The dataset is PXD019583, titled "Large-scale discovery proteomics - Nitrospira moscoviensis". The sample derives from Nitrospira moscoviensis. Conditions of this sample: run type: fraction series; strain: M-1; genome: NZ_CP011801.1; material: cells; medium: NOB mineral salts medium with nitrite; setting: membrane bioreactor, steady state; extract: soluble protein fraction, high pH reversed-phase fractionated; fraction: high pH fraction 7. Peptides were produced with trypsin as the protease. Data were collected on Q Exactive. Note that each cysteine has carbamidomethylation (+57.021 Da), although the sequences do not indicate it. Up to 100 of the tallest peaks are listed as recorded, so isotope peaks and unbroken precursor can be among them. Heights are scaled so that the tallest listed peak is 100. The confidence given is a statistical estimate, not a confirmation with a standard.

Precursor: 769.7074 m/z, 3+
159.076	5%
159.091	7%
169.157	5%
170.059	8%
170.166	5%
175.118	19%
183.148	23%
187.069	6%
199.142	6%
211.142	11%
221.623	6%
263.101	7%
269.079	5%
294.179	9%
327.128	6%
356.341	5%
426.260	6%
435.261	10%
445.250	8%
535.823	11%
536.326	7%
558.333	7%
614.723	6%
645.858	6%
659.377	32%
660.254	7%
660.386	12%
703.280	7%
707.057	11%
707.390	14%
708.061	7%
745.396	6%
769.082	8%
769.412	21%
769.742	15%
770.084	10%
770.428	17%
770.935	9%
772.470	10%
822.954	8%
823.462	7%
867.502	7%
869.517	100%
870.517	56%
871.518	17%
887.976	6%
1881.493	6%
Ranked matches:
* MNWNNTQFDSSLPITIQAAR (0.90)
Calculated mass: 2306.1114 Da; Precursor mass error: -4.8 ppm; Bond coverage: 7 of 19; Observed mass: 2306.100 Da; Residues whose order the peaks leave open: M1-N5, T6-L12, Q17-A19
Peak annotations: 159.09 is imm W; 175.12 is y(1); 183.15 is int LP-28; 211.14 is int LP; 263.10 is int FD; 426.26 is y(8)-18^2; 435.26 is y(8)^2; 445.25 is y(4); 558.33 is y(5); 659.38 is y(6); 660.25 is b(5); 660.39 is y(6)+i; 772.47 is y(7); 869.52 is y(8); 870.52 is y(8)+i; 871.52 is y(8)+2i